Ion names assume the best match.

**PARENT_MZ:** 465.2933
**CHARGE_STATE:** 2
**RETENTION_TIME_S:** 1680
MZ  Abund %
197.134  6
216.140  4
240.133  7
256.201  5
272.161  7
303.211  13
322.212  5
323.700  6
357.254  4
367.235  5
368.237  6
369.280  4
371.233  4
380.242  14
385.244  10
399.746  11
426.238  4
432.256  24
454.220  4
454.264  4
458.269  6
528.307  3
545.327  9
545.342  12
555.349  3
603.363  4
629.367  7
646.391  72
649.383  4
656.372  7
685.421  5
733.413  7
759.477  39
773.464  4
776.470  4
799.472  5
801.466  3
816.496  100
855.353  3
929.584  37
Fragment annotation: {"y2 +KR": 303.211, "y3 +E": 432.256, "y4 +I": 545.342, "y5 +T": 646.391, "y5²⁺": 323.700, "y6 +I": 759.477, "y6²⁺": 380.242, "y7 +G": 816.496, "b4": 385.244, "y4-NH3": 528.307, "y5-NH3": 629.367, "y6-H2O²⁺": 371.233, "y7-NH3": 799.472, "y7-H2O²⁺": 399.746, "b4-H2O": 367.235, "a3": 256.201, "a4": 357.254, "precursor": 929.584, "internal GIT": 272.161}
Suggested sequence: LGITIEKR, firm, 99%
Modified residues: none | Chemical formula: C41H76N12O12 | Theoretical neutral mass: 928.5706 Da | Precursor error: +1.6 ppm | Explained intensity: 78% | Bond coverage: 6 of 7 | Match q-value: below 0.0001

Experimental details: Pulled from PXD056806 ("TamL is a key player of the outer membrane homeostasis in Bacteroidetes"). Material from Flavobacterium johnsoniae was analysed. Sample conditions: medium: CYE medium. Digestion enzyme: trypsin. Instrument for these spectra: timsTOF Pro.